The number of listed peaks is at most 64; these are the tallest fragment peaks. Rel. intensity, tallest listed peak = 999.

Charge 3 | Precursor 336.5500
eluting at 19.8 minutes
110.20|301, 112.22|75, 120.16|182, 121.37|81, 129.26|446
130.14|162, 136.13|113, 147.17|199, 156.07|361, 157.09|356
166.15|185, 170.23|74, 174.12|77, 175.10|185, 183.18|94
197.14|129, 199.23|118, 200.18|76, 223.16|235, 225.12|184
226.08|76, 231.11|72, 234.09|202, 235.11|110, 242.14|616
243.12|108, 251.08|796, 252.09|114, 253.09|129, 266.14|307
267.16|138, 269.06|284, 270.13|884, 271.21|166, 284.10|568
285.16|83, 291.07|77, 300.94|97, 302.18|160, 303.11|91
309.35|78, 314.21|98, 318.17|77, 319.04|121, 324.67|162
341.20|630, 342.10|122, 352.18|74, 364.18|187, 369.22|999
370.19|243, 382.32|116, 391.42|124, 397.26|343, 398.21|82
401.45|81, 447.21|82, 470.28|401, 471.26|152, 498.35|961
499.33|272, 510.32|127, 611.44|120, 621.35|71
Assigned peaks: y1 147.17; y2 284.10; y3 397.26; y4 510.32; b2 270.13; b3 369.22; b4 498.35; b5 611.44; y2-H2O 266.14; y5-H2O 621.35; b3-NH3 352.18; a2 242.14; a3 341.20; a1 or y1-H2O 129.26; immonium H 110.20; b3 iso1 370.19; y3 iso1 398.21; b4 iso1 499.33
Assignment: RIVEILHK
P(correct): 0.99
PTMs: none
Monoisotopic mass: 1006.6287 Da
Share of listed intensity explained: 50%
Observed mass: 1006.628 Da
Order not shown by the fragments: R1-I2

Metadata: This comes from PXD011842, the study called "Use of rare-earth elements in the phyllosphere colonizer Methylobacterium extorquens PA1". Sample source (organism): Methylorubrum extorquens PA1. Conditions of this sample: strain: PA1; material: bacterial cells; setting: in planta (Arabidopsis thaliana phyllosphere). Digestion enzyme: trypsin. Run on Orbitrap Fusion, fragmented with HCD. Low-resolution MS/MS; allow 0.5 m/z on fragment masses.